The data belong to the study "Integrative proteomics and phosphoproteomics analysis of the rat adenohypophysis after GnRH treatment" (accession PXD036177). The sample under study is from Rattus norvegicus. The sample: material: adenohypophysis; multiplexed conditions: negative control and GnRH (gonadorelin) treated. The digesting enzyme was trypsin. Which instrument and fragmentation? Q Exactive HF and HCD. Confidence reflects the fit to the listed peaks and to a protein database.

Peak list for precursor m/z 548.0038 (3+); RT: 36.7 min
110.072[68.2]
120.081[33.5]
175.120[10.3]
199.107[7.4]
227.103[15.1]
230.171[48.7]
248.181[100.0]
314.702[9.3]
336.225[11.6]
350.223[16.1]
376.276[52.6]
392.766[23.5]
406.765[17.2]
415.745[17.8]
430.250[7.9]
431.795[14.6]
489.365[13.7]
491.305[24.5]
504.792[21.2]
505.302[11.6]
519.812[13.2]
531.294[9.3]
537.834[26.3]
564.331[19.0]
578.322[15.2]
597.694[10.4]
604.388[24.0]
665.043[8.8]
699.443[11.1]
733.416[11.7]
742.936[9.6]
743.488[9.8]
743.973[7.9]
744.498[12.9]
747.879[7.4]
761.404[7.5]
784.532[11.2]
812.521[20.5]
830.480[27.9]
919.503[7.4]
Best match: (tmt)-RIEAIPQ(deam)IDK(tmt) (firm, 98%)
PTMs: a TMT 6/10/11-plex tag on the N-terminus, deamidation on Q7 and a TMT 6/10/11-plex tag on K10; Formula: C68[13C]8H130N16[15N]2O21; Theoretical neutral mass: 1640.9867 Da; Share of listed intensity explained: 37%; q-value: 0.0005; Source protein: Glutathione S-transferase class-mu 26 kDa isozyme (P08515)
Peak assignments: 376.276 -> y1, 491.305 -> y2, 604.388 -> y3, 830.480 -> y5, 415.745 -> y5(2+), 314.702 -> b3(2+), 699.443 -> b4, 350.223 -> b4(2+), 812.521 -> b5, 406.765 -> b5(2+), 519.812 -> b7(2+), 784.532 -> a5, 230.171 -> cleaved tag